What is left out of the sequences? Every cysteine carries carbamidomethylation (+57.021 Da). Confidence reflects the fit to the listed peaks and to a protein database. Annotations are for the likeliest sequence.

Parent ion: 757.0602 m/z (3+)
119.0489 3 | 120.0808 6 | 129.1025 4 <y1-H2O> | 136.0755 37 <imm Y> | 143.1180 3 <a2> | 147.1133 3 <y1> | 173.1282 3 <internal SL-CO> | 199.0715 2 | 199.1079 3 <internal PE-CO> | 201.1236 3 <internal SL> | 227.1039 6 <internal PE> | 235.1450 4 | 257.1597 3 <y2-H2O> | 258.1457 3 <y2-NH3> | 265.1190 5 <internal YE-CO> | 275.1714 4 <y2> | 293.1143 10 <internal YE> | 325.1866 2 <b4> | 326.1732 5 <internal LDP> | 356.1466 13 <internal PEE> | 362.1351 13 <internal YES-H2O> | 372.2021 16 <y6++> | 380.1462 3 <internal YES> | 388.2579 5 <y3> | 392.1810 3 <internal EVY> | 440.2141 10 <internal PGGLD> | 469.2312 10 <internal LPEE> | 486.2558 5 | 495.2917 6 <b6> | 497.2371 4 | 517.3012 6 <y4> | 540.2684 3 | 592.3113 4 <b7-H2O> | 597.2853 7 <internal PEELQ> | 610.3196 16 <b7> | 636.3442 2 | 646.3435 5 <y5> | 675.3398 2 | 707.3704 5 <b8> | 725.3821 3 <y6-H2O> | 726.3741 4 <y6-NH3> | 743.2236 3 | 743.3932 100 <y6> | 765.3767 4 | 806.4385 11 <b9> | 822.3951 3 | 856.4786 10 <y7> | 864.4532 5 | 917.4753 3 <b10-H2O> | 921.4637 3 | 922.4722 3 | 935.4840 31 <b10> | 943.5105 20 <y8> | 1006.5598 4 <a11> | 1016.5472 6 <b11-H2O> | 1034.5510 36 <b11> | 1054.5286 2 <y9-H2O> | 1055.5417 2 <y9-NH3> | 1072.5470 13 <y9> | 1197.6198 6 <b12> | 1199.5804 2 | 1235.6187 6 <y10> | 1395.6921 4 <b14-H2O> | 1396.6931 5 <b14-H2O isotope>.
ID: LGPGGLDPVEVYESLPEELQK
Probability: 99%
Molecular formula: C102H161N23O35; Error: +2.7 ppm; Intensity explained: 90%; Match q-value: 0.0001; Protein match: Hsp90 co-chaperone Cdc37 (Cdc37, Q63692); Taxon: Rattus norvegicus; Precursor neutral mass: 2268.159 Da

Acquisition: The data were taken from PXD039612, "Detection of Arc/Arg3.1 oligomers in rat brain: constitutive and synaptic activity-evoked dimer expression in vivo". Organism(s): Rattus norvegicus. Protein cleavage by trypsin. The instrument was Orbitrap Exploris 480, and the fragmentation method was HCD.